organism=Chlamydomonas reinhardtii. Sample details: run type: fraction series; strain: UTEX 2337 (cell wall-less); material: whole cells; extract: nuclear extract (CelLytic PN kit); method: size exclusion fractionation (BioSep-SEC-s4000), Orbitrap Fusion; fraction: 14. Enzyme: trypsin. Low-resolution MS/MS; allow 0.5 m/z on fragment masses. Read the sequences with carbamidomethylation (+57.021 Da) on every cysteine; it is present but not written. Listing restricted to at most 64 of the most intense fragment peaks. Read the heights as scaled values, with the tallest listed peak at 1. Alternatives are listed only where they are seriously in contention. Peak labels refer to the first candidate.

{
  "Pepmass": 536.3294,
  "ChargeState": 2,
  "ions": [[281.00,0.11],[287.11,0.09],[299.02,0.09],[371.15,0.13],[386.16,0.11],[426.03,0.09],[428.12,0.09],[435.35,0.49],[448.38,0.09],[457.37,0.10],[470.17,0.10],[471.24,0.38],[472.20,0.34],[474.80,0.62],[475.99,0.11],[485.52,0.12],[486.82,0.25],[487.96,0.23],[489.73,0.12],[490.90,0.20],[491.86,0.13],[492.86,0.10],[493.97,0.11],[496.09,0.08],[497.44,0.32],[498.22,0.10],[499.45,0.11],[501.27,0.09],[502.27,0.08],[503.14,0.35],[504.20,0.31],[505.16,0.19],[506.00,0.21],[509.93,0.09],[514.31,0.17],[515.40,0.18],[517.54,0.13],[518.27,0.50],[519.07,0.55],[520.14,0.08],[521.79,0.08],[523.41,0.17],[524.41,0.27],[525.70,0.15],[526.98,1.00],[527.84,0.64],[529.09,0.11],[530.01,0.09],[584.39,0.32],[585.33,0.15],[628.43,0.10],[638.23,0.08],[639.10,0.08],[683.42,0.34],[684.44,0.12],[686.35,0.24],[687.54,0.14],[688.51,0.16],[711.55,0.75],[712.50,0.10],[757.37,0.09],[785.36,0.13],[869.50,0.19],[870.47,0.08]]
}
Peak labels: 471.24 y4 | 584.39 y5 | 683.42 y6 | 869.50 y8 | 435.35 y8++ | 371.15 b4-H2O | 470.17 b5-H2O | 526.98 precursor-H2O++ | 585.33 y5 isotope | 684.44 y6 isotope | 870.47 y8 isotope
Match: TTSVVLPAKR
Estimated probability: 98%
Close rivals: n/a
PTMs: none; Formula: C47H86N14O14; Theoretical neutral mass: 1070.6448 Da; Error: -0.5 ppm; Explained intensity: 25%; Bonds covered: 4 of 9; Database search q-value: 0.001; Protein: PKD/Chitinase domain-containing protein (CHLRE_09g396750v5, A0A2K3DD47); Precursor neutral mass: 1070.644 Da; Order not fixed by the main ion series: S3-V4, P7-R10